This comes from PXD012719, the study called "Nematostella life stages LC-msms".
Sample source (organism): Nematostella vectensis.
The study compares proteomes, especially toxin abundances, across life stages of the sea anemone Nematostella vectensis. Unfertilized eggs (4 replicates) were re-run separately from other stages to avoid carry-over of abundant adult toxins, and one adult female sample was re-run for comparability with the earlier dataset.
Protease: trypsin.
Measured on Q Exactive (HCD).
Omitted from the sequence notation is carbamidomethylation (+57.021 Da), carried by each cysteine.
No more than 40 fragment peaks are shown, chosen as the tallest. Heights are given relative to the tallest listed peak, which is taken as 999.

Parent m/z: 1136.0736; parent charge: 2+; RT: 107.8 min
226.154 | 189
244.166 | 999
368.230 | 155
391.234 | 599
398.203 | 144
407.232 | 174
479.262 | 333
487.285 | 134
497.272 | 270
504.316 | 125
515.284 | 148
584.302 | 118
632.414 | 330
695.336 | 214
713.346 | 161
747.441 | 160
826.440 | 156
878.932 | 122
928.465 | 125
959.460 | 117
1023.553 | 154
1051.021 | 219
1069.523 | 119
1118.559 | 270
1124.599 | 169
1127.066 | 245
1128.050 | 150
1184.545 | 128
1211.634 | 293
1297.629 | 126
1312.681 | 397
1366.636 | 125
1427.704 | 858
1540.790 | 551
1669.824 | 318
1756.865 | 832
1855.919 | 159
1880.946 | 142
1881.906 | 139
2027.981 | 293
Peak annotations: y2 +PK at 244.166, y3 +F at 391.234, y4 +I at 504.316, y5 +K at 632.414, y6 +D at 747.441, y8 +FE at 1023.553, y9 +T at 1124.599, y10 +S at 1211.634, y11 +T at 1312.681, y12 +D at 1427.704, y13 +I at 1540.790, y14 +E at 1669.824, y15 +S at 1756.865, y15^2 at 878.932, y16 +V at 1855.919, y16^2 at 928.465, y19^2 +GST at 1051.021, b6 at 515.284, b10 at 959.460, b19 at 2027.981, y2-18 at 226.154, b5-18 at 398.203, b6-18 at 497.272, b7-18 at 584.302, b8-18 at 713.346, b9-18 at 826.440, a6 at 487.285, parent-18^2 at 1127.066
Proposed sequence: GLGSTVSEIDTSTFEDKIFPK
Certainty: 0.99
Alternatives: none
Formula: C101H159N23O36 | Mass error: +0.4 ppm | Cleavages seen: 15 of 20 | Protein: Isochorismatase-like domain-containing protein (NEMVEDRAFT_v1g165649, A7S2I8) | Protein's organism: Nematostella vectensis | Observed mass: 2270.133 Da